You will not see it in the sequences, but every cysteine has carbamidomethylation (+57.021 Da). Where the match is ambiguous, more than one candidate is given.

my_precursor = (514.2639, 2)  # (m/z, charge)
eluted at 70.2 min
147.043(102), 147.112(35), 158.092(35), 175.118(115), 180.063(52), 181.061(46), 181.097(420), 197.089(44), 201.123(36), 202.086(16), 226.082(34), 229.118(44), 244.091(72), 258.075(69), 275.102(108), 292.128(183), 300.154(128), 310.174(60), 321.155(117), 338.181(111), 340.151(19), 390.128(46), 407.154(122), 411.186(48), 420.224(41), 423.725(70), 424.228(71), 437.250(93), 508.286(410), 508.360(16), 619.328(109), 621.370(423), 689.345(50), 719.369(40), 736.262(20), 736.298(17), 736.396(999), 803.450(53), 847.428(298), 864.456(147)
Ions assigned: {"175.118": "y1 +R", "338.181": "y2 +Y", "437.250": "y3 +V", "508.286": "y4 +A", "621.370": "y5 +I", "736.396": "y6 +D", "864.456": "y7 +Q", "292.128": "b2 +YQ", "407.154": "b3 +D", "158.092": "y1-17", "321.155": "y2-17", "420.224": "y3-17", "719.369": "y6-17", "847.428": "y7-17", "423.725": "y7-18^2", "275.102": "b2-17", "390.128": "b3-17", "201.123": "int. DI-28", "229.118": "int. DI", "244.091": "int. QD", "300.154": "int. DIA", "424.228": "y7-18^2 M+1"}
Call: YQDIAVYR
P(correct): 99%
Elemental formula: C47H70N12O14
Theoretical neutral mass: 1026.5134 Da
Precursor error: -0.2 ppm
Matched intensity: 75%
Source protein: Adenosylhomocysteinase (ahcY, Q6MNC0)
Organism: Bdellovibrio bacteriovorus
Order not shown by the fragments: none

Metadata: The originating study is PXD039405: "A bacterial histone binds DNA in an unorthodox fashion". Recorded for this sample: organism: Bdellovibrio bacteriovorus; material: cells; extract: whole cell extract; method: Q Exactive, HCD, 120 min gradient. The proteins had been digested by trypsin. Fragmentation by HCD.